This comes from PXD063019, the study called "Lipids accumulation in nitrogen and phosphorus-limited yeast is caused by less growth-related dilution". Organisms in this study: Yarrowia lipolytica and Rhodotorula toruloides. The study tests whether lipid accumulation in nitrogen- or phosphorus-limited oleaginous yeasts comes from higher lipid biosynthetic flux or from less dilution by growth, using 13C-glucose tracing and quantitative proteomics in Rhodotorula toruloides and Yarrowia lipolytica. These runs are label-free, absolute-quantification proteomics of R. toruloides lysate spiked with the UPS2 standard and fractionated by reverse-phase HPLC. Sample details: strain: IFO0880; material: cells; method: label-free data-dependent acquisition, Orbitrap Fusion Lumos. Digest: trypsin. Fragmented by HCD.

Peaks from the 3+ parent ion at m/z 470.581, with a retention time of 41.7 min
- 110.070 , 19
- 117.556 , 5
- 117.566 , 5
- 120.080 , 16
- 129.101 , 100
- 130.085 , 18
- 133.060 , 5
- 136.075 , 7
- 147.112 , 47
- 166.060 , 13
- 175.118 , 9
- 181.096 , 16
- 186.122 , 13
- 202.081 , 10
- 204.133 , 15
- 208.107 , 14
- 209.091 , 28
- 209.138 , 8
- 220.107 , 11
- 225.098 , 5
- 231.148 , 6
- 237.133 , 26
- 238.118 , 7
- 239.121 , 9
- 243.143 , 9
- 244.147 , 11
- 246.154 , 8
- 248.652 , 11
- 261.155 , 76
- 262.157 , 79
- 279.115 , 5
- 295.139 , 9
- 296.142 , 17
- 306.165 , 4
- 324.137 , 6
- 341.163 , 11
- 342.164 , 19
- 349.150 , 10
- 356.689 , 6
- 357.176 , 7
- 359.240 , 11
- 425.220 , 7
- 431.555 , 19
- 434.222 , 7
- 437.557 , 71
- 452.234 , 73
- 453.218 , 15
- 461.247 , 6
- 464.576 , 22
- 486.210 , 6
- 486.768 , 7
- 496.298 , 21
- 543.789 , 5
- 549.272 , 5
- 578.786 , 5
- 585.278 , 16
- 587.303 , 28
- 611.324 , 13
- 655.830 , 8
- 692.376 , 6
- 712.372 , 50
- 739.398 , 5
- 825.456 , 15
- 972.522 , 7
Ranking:
1) VHSNFITDHLAR, 99%
Chemical formula: C62H96N20O18
Calculated monoisotopic mass: 1408.7211 Da
Share of listed intensity explained: 36%
Bonds covered: 11 of 11
Precursor neutral mass: 1408.721 Da
Residues the ladder does not order: none
Assigned peaks: {"imm. H": 110.070, "imm. F": 120.080, "y1": 175.118, "a2": 209.138, "b2": 237.133, "y2": 246.154, "y4++": 248.652, "y5++": 306.165, "SNF internal": 349.150, "y6++": 356.689, "y3": 359.240, "y11+++": 437.557, "precursor-H2O+++": 464.576, "HSNF internal": 486.210, "y8++": 486.768, "y4": 496.298, "y9++": 543.789, "y10-NH3++": 578.786, "b5": 585.278, "y10++": 587.303, "y5": 611.324, "y11++": 655.830, "y6": 712.372, "y7": 825.456, "y8": 972.522}